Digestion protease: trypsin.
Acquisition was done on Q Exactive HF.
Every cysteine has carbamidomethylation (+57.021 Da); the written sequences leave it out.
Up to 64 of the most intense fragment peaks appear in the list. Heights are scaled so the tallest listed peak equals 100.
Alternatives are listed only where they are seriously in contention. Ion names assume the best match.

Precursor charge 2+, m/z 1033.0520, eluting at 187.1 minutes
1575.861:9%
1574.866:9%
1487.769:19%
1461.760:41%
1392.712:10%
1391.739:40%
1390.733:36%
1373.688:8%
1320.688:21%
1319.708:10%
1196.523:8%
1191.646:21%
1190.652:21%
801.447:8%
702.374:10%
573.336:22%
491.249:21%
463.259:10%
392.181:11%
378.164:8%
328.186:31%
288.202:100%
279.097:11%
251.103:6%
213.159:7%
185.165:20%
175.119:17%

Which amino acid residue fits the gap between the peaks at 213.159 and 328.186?
The gap is 115.027, which matches aspartate (D), residue mass 115.027.

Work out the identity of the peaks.
| m/z | ion |
|---|---|
| 175.119 | y1 |
| 185.165 | a2 |
| 213.159 | b2 |
| 251.103 | DY-CO internal |
| 279.097 | DY internal |
| 288.202 | y2 |
| 328.186 | b3 |
| 378.164 | VDY internal |
| 392.181 | DYL internal |
| 491.249 | b4 |
| 573.336 | y5 |
| 702.374 | y6 |
| 801.447 | y7 |
| 1190.652 | y10 |
| 1191.646 | y10 M+1 |
| 1319.708 | y11 |
| 1390.733 | y12 |
| 1391.739 | y12 M+1 |
| 1461.760 | y13 |
| 1574.866 | y14 |
| 1575.861 | y14 M+1 |

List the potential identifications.
  IVDYLAAEFNKVEGIDLR, 99%

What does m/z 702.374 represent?
That peak, m/z 702.374, is y6: the last 6 residues (EGIDLR), charge 1+.

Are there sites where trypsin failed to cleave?
1 left uncut: after K11.

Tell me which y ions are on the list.
y1, y2, y5, y6, y7, y10, y11, y12, y13 and y14.

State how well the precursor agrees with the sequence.
With a calculated m/z of 1033.0519, the error comes to +0.1 ppm.